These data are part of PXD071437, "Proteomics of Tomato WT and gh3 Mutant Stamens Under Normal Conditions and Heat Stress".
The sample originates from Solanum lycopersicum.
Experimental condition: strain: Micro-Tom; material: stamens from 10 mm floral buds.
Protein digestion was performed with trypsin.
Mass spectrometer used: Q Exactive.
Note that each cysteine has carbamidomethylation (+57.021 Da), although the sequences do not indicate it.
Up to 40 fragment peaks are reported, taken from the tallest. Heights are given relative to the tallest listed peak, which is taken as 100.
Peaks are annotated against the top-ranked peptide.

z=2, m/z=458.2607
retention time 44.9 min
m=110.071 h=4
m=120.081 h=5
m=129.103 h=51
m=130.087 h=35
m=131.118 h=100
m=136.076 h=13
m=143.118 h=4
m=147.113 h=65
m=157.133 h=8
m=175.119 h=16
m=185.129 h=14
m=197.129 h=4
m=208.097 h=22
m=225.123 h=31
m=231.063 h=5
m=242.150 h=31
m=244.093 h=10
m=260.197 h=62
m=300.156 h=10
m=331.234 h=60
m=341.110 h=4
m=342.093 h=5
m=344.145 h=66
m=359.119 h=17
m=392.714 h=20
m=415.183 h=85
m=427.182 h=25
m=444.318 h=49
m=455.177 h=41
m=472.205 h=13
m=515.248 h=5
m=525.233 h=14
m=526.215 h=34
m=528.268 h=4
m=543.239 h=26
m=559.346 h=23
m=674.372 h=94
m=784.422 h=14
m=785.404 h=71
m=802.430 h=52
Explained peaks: y6 674.37, int(DDIA) 415.18, y7-NH3 785.40, int(DDI) 344.15, y1 147.11, y2 260.20, y3 331.23, y7 802.43, y1-H2O 129.10, y4 444.32, b4-NH3 455.18, y1-NH3 130.09, b2-NH3 225.12, b2 242.15, y5 559.35, y7-H2O^2 392.71, int(QDD) 359.12, y7-H2O 784.42, int(IA) 185.13, b4 472.21, int(DIA) 300.16, int(QD) 244.09, int(IA-CO) 157.13, int(DD) 231.06
First choice: LQDDIAIK
Estimated confidence: almost certain
Mods: none | Calculated monoisotopic mass: 914.5073 Da | Intensity explained: 77% | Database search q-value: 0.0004 | Source protein: ATP synthase protein MI25 (atp4, A0A290WKT8) | Location: 146-153 | Protein's organism: Solanum lycopersicum | Observed mass: 914.507 Da